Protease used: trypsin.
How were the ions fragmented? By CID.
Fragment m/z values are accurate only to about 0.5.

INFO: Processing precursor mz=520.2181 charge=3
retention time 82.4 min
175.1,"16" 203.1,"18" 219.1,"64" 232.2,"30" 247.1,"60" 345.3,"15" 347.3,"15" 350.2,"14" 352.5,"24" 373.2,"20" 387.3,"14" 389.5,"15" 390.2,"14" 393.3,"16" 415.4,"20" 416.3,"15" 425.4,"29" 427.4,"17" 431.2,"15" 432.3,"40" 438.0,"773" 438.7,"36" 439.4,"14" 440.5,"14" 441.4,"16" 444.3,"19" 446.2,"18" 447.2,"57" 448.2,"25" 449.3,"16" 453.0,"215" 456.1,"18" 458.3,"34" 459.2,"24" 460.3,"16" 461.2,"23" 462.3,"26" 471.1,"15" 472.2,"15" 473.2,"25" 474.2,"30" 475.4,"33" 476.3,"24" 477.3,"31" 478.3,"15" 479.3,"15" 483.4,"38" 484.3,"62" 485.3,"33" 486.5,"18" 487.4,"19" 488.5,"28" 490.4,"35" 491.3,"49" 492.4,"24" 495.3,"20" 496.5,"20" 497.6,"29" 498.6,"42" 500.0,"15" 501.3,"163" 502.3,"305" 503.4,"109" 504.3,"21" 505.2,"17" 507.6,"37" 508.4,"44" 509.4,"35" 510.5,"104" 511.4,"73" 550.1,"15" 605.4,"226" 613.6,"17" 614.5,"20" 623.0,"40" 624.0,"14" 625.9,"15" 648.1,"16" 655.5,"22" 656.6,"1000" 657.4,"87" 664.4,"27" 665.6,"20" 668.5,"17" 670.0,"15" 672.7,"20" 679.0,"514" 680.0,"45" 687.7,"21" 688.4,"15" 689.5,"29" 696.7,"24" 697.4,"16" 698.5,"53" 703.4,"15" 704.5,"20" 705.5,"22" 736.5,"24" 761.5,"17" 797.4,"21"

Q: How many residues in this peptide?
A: 12 residues in total.

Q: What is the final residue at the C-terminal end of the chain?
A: R = arginine.

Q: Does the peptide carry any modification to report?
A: Yes, specifically carbamidomethylation on C4 and propionamide on C6.

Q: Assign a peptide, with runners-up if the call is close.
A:
1) SDFC[+57.0215]WC[+71.0371]VDKDGR (prob. 90%)

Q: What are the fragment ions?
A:
232.2	y_2
453.0	y_10³⁺
475.4	y_4
605.4	y_9²⁺
679.0	y_10²⁺